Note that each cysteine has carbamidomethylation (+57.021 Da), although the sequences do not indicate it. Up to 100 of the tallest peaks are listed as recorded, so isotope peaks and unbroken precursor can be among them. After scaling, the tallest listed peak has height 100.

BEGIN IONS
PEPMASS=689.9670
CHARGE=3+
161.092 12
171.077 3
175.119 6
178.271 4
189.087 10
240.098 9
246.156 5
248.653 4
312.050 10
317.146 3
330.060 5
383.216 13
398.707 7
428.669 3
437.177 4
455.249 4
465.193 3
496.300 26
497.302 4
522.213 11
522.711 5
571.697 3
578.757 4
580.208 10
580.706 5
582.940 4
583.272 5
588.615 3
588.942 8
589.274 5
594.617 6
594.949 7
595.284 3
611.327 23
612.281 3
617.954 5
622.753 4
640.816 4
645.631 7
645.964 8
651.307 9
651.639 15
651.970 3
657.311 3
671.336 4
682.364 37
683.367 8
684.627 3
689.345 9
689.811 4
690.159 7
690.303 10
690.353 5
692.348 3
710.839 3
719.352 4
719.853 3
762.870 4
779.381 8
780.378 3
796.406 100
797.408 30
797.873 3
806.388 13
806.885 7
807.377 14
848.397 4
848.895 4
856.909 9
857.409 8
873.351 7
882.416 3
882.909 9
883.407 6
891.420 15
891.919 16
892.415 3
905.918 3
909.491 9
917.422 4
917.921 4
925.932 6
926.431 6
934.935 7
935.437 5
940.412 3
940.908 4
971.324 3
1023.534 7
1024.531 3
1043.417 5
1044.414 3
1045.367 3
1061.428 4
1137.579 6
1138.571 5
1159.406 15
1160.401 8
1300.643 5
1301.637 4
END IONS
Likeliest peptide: TSS(+79.97)TSSHYNNINADLHAR
Confidence: 95%
Intensity explained: 66%; Residues whose order the peaks leave open: T1-S2
Peak assignments: y7 (796.406), y6 (682.364), y7 13C (797.408), y4 (496.300), y5 (611.327), y16-H3PO4(2+) 13C (891.919), y16-H3PO4(2+) (891.420), b10 (1159.406), y14(2+) 13C2 (807.377), y14(2+) (806.388), y3 (383.216), a2 (161.092), b10(2+) (580.208), b2 (189.087), y15(2+) (856.909), y8 (909.491), b10 13C (1160.401), y7-NH3 (779.381), y15(2+) 13C (857.409), y6 13C (683.367), y14(2+) 13C (806.885), y7(2+) (398.707), y17-H3PO4(2+) (934.935), y9 (1023.534), y10 (1137.579), y1 (175.119), y11 (1300.643), y2 (246.156), y10 13C (1138.571), y17-H3PO4(2+) 13C (935.437), b10(2+) 13C (580.706), y16(2+) 13C (940.908), y15-NH3(2+) (848.397), b10-H3PO4 (1061.428), y13(2+) (762.870), y11 13C (1301.637), y8(2+) (455.249), y4 13C (497.302), y15-NH3(2+) 13C (848.895), y4(2+) (248.653), y12(2+) (719.352), y16(2+) (940.412), y12-NH3(2+) (710.839), y12(2+) 13C (719.853), y7-NH3 13C (780.378), b2-H2O (171.077), b9 (1045.367), y9 13C (1024.531), prec-H3PO4(3+) (657.311), y16-H3PO4(2+) 13C2 (892.415), b10-NH3(2+) (571.697), y14-NH3(2+) (797.873)

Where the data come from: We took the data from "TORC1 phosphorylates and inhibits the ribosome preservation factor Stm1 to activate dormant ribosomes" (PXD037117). The study's record names Saccharomyces cerevisiae and Homo sapiens. Cells lysed in guanidine HCl, reduced, alkylated with chloroacetamide, trypsin digested, C18 desalted, Fe(III)-IMAC phosphopeptide enrichment; EASY-nLC 1200 C18 nanoLC, Orbitrap Fusion Lumos DDA with HCD and Orbitrap MS2. Sample details: extract: phosphopeptides (Fe(III)-IMAC enrichment). Run on Orbitrap Fusion Lumos.